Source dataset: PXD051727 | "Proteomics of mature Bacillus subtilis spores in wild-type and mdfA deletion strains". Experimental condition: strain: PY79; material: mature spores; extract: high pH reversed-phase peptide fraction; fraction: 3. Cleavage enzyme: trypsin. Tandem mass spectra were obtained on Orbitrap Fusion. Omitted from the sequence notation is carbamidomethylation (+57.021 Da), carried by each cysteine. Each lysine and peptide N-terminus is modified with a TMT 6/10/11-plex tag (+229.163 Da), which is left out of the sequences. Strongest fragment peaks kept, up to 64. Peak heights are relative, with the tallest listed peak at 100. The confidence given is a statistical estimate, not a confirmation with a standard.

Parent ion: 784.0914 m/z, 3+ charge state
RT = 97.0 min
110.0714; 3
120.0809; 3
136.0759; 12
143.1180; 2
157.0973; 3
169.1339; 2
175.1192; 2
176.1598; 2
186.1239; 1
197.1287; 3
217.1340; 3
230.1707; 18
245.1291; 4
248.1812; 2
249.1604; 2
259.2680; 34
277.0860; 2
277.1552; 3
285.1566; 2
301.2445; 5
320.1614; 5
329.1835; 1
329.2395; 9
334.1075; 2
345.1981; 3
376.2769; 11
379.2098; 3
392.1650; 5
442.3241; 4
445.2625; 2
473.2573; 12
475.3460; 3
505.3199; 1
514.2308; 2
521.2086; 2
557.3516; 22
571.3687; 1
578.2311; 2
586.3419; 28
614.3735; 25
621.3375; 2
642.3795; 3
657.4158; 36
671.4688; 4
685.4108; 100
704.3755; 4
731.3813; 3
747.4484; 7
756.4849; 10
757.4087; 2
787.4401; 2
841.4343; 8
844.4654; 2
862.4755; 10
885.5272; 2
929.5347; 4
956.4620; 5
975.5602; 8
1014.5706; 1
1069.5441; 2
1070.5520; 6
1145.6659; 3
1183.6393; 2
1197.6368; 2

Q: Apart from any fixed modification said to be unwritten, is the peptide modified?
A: Yes. Modification list: oxidation on M7 and deamidation on N12.

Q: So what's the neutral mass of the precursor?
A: Result 2349.252 Da; calc: (m/z − 1.00728) × 3.

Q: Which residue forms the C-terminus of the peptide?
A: Leucine or isoleucine, written L/I.

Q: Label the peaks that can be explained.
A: 120.08 imm. F | 230.17 intact tag | 334.11 internal M[Oxidation]EG | 345.20 b1 | 392.17 internal PFM[Oxidation] | 445.26 a2 | 473.26 b2 | 521.21 internal PFM[Oxidation]E | 578.23 internal PFM[Oxidation]EG | 586.34 b3 | 657.42 a4 | 685.41 b4 | 731.38 internal N[Deamidated]KEE | 747.45 y4 | 844.47 y5-H2O | 862.48 y5 | 929.53 b6 | 975.56 y6 | 1145.67 y8

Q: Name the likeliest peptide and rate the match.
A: DQLVPFM[Oxidation]EGLLN[Deamidated]KEEI
Probability: 99%

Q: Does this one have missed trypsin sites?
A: The count is 1, after K13.

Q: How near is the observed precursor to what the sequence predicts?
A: Referenced to the computed m/z of 784.0921, the error is -0.8 ppm.